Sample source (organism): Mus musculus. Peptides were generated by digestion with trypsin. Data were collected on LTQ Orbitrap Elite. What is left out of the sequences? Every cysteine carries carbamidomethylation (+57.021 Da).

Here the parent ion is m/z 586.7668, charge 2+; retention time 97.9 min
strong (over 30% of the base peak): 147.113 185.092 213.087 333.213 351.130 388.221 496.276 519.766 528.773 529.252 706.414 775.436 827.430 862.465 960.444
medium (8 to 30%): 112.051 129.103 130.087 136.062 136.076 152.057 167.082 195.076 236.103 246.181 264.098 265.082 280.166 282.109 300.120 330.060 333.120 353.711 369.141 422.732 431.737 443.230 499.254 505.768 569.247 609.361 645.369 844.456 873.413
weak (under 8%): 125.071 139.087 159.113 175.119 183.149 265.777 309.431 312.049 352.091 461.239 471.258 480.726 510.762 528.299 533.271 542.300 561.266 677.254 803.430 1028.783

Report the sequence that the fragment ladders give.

The precursor appears at m/z 586.7668 with charge 2+; its neutral mass is 1171.519 Da.

y series, C-terminal end first, starting from the mass of water plus a proton (19.018):
y1 147.113: +128.095 = K
y2 246.181: +99.068 = V
y3 333.213: +87.032 = S
y4 496.276: +163.063 = Y
y5 609.361: +113.085 = L/I
y6 706.414: +97.053 = P
y7 873.413: +166.999 = S(+79.97)
y8 960.444: +87.031 = S
From the final y ion to the full peptide (MH+): 212.08 = a gap consistent with D + P

b ladder, starting at 1.007 for a proton, read from the N-terminus:
b2 213.087: +212.080 = a gap consistent with D + P
b3 300.120: +87.033 = S
b ion 677.254: +377.134 = a gap of unknown composition

Putting the steps together: <gap 212.080>SS[+79.9663]PLYSVK. This is not a full sequence. L stands for leucine or isoleucine, which have the same mass.

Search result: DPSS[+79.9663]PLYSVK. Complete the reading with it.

212.080 = DP (calculated 212.080)
Whole peptide: calculated 1171.516 Da, measured 1171.519.

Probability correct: 99%
Assignments: y1-H2O (129.10), y1-NH3 (130.09), imm(Y) (136.08), y1 (147.11), a2 (185.09), b2-H2O (195.08), b2 (213.09), y2 (246.18), b3-H2O (282.11), b3 (300.12), y3 (333.21), internal PSS[+79.9663] (352.09), y6++ (353.71), b4-H3PO4 (369.14), y7-H3PO4++ (388.22), y8-H3PO4++ (431.74), internal PLYS (461.24), y8++ (480.73), y4 (496.28), y9++ (529.25), y5 (609.36), b6 (677.25), y6 (706.41), y7-H3PO4 (775.44), y8-H3PO4 (862.47), y7 (873.41), y8 (960.44)